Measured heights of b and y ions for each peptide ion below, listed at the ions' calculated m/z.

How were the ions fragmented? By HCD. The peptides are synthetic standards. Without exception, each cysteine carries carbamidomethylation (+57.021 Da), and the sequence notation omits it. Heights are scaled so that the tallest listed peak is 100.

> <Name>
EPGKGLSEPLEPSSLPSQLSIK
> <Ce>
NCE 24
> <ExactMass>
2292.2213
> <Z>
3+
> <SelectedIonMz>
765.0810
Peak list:
[147.113,2] y1
[227.103,2] b2
[260.197,1] y2
[347.229,2] y3
[386.732,10] y7++
[443.274,2] y8++
[448.230,2] b9++
[460.313,1] y4
[504.772,3] b10++
[530.306,1] y10++
[569.293,12] b11++
[578.832,100] y11++
[582.325,1] b6
[588.372,1] y5
[617.819,1] b12++
[643.354,6] y12++
[661.335,1] b13++
[669.357,3] b7
[675.404,2] y6
[704.851,2] b14++
[748.422,7] y14++
[761.393,6] b15++
[772.456,80] y7
[798.399,6] b8
[812.943,1] y15++
[853.436,1] b17++
[885.540,6] y8
[895.452,1] b9
[972.572,9] y9
[1008.536,8] b10
[1017.523,1] b20++
[1059.604,9] y10
[1137.579,35] b11
[1156.657,60] y11
[1285.700,4] y12
[1321.663,1] b13
[1408.695,1] b14
[1521.780,1] b15

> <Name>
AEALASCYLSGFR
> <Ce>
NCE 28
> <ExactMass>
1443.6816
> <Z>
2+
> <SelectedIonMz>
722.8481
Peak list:
[175.119,21] y1
[201.087,35] b2
[272.124,81] b3
[379.209,16] y3
[385.208,33] b4
[456.245,13] b5
[466.241,34] y4
[579.325,16] y5
[587.290,11] y10++
[622.808,19] y11++
[742.388,22] y6
[902.419,31] y7
[989.451,100] y8
[1060.488,86] y9
[1173.572,18] y10
[1244.609,13] y11

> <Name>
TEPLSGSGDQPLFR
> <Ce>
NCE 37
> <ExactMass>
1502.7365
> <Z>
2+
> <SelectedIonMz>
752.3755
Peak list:
[175.119,13] y1
[231.098,20] b2
[322.187,7] y2
[328.150,4] b3
[435.271,2] y3
[441.234,1] b4
[528.266,1] b5
[532.324,25] y4
[585.288,1] b6
[588.804,1] y11++
[637.330,6] y12++
[660.383,55] y5
[775.410,4] y6
[832.431,15] y7
[919.463,13] y8
[976.485,36] y9
[1063.517,100] y10
[1176.601,23] y11
[1273.654,19] y12

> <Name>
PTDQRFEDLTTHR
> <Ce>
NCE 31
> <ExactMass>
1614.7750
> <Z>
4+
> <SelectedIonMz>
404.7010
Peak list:
[156.593,15] y2++
[175.119,56] y1
[199.108,9] b2
[207.116,15] y3++
[257.640,14] y4++
[299.651,3] b5++
[312.178,48] y2
[314.135,21] b3
[314.182,7] y5++
[373.185,5] b6++
[413.226,100] y3
[434.890,3] y10+++
[437.706,14] b7++
[495.220,99] b8++
[506.915,4] y12+++
[509.751,2] y8++
[514.273,76] y4
[551.762,4] b9++
[587.802,4] y9++
[627.357,10] y5
[651.831,18] y10++
[709.345,18] y11++
[742.384,9] y6
[989.432,14] b8

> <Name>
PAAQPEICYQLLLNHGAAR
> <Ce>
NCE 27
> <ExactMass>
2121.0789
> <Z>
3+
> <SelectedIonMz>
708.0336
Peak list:
[169.097,11] b2
[175.119,1] y1
[240.134,9] b3
[246.156,1] y2
[256.140,1] y5++
[313.162,1] y6++
[317.193,1] y3
[368.193,22] b4
[369.704,2] y7++
[374.215,4] y4
[426.246,1] y8++
[482.788,1] y9++
[511.274,4] y5
[546.817,1] y10++
[594.288,1] b6
[625.316,9] y6
[628.349,2] y11++
[707.372,13] b7
[708.364,68] y12++
[738.401,12] y7
[764.906,6] y13++
[829.428,3] y14++
[851.485,9] y8
[867.403,4] b8
[874.943,1] b15++
[877.954,100] y15++
[941.983,5] y16++
[964.569,6] y9
[977.502,16] y17++
[1013.020,8] y18++
[1030.466,1] b9
[1092.627,3] y10
[1158.525,4] b10
[1255.691,2] y11
[1271.609,1] b11
[1415.721,2] y12
[1754.901,1] y15

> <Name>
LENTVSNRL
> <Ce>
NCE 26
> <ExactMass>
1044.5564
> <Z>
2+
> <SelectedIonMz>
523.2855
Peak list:
[132.102,5] y1
[243.134,43] b2
[357.177,9] b3
[402.246,5] y3
[458.225,13] b4
[466.743,4] y8++
[489.278,62] y4
[588.346,46] y5
[689.394,36] y6
[803.437,100] y7
[932.480,10] y8

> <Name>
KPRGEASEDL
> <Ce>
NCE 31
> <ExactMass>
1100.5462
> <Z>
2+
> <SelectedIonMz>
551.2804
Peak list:
[132.102,21] y1
[247.129,30] y2
[320.182,7] b6++
[363.698,8] b7++
[376.171,2] y3
[428.220,24] b8++
[485.733,100] b9++
[568.320,5] b5
[639.357,12] b6
[726.389,9] b7
[855.432,44] b8
[876.406,3] y8
[970.459,37] b9
[973.458,29] y9

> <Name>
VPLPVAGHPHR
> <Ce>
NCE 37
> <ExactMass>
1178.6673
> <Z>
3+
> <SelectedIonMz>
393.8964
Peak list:
[156.593,1] y2++
[175.119,37] y1
[197.128,42] b2
[205.119,5] y3++
[273.648,7] y4++
[302.159,4] y5++
[310.213,2] b3
[312.178,11] y2
[337.678,18] y6++
[387.212,14] y7++
[409.231,80] y3
[435.738,20] y8++
[492.280,1] y9++
[546.290,10] y4
[603.311,32] y5
[674.348,100] y6
[773.417,35] y7
[870.469,18] y8
[983.553,1] y9

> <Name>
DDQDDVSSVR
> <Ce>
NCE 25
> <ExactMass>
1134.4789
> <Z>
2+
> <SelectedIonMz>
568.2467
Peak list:
[175.119,17] y1
[231.061,33] b2
[274.187,7] y2
[359.120,24] b3
[361.219,25] y3
[448.251,100] y4
[453.220,41] y8++
[474.147,15] b4
[510.733,5] y9++
[547.320,33] y5
[589.174,14] b5
[662.347,47] y6
[688.242,9] b6
[775.274,3] b7
[777.374,90] y7
[862.306,1] b8
[905.432,18] y8

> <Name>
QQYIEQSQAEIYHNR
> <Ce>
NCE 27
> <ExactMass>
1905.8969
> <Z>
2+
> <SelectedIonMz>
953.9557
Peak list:
[175.119,13] y1
[257.124,42] b2
[289.162,28] y2
[420.188,48] b3
[426.221,61] y3
[533.272,16] b4
[589.284,100] y4
[662.314,10] b5
[687.823,16] y11++
[702.368,48] y5
[744.365,15] y12++
[825.897,36] y13++
[831.411,42] y6
[902.448,44] y7
[1030.506,32] y8
[1076.501,10] b9
[1117.538,63] y9
[1245.597,60] y10
[1374.640,87] y11
[1487.724,25] y12
[1650.787,31] y13